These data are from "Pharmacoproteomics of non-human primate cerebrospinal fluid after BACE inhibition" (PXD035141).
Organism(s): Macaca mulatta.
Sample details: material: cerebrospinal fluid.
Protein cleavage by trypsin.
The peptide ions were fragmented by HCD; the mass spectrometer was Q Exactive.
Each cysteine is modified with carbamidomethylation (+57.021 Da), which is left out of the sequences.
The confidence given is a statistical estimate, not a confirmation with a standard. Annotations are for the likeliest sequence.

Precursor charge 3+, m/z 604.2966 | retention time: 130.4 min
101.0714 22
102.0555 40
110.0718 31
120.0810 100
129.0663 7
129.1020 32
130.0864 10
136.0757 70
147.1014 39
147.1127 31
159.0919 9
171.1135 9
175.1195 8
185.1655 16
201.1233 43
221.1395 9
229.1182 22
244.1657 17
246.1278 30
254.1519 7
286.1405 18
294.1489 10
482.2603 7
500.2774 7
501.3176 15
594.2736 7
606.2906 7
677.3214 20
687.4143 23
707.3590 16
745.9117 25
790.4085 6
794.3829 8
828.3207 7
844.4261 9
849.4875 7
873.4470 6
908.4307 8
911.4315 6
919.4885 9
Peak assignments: immonium F = 120.0810, a(2) = 201.1233, immonium E = 102.0555, y(1)-18 = 129.1020, y(1) = 147.1127, immonium Q = 101.0714, b(2) = 229.1182, b(3) = 286.1405, y(5) = 707.3590, y(2) = 294.1489, y(1)-17 = 130.0864, immonium W = 159.0919, y(7) = 908.4307, y(6) = 794.3829, b(5)-18 = 482.2603, b(5) = 500.2774, y(4) = 594.2736
Likeliest peptide: VEGLTFQQNSLNWM(+15.99)K, confident
PTMs: oxidation on M14
Molecular formula: C80H123N21O25S
Calculated mass: 1809.8720 Da
Mass error: -2.2 ppm
Explained intensity: 50%
Bonds covered: 9 of 14
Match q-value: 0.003
Species: Macaca mulatta
Precursor neutral mass: 1809.868 Da